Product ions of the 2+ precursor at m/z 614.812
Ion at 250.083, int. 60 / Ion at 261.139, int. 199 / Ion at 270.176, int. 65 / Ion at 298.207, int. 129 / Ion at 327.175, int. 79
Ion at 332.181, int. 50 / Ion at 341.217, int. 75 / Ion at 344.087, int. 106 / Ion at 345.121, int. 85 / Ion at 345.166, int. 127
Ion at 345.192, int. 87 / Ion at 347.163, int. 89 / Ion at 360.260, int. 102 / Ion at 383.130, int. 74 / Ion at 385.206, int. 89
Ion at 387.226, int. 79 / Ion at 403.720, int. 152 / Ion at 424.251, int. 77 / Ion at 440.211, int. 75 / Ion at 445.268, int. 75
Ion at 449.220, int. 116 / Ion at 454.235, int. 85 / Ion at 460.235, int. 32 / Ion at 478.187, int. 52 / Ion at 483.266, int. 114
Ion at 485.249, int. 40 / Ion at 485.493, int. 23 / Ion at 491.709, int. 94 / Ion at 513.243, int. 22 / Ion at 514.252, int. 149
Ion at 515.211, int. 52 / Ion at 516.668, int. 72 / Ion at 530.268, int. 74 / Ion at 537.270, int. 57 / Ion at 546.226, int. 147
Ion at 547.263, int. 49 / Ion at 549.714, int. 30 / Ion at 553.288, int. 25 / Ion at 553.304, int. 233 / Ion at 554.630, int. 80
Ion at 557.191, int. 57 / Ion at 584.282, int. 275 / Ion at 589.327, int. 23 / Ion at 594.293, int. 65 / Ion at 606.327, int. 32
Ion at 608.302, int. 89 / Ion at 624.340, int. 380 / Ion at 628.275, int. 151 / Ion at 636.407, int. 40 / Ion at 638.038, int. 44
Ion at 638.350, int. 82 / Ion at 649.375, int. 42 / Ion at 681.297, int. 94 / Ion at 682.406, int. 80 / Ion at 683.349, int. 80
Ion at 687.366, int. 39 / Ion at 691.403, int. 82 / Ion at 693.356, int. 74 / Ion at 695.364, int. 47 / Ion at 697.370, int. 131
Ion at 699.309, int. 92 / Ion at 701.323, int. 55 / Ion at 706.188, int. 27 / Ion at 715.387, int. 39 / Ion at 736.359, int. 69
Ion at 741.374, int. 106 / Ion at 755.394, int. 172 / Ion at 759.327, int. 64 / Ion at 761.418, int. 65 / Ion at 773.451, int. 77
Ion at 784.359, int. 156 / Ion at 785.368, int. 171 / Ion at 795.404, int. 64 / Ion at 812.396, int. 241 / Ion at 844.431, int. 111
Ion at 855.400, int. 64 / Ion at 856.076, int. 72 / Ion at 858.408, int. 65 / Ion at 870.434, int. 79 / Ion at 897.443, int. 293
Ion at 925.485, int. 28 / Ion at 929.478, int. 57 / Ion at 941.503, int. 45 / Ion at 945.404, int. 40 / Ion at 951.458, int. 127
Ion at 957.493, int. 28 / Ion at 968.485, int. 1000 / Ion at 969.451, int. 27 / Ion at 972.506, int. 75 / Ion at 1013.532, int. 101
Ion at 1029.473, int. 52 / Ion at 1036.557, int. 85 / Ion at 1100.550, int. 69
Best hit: IGVDPAAC(cam)LALE
Assignment confidence: 0.99
Close rivals: n/a
Molecular formula: C53H89N13O18S
Theoretical neutral mass: 1227.6169 Da
Share of listed intensity explained: 30%
Backbone bonds with an ion: 7 of 11
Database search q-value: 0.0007
From protein: Phosphatase/phosphohexomutase family protein (CCNA_02181, A0A0H3C8E9)
Protein's organism: Caulobacter vibrioides
Precursor neutral mass: 1227.609 Da
Peptide ends: one end was not made by the enzyme
Order not shown by the fragments: I1-V3, P5-A6, L11-E12
Annotation: 270.176 (b3) | 332.181 (y3) | 385.206 (b4) | 445.268 (y4) | 553.304 (b6) | 584.282 (internal PAAC(cam)LA) | 606.327 (b7-H2O) | 624.340 (b7) | 784.359 (b8) | 844.431 (y8) | 897.443 (b9) | 968.485 (b10)

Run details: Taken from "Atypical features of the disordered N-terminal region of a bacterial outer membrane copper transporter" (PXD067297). The sample was sourced from Caulobacter vibrioides NA1000. Sample details: strain: NA1000; medium: PYE. Protease: trypsin. The peptides were measured on timsTOF Pro.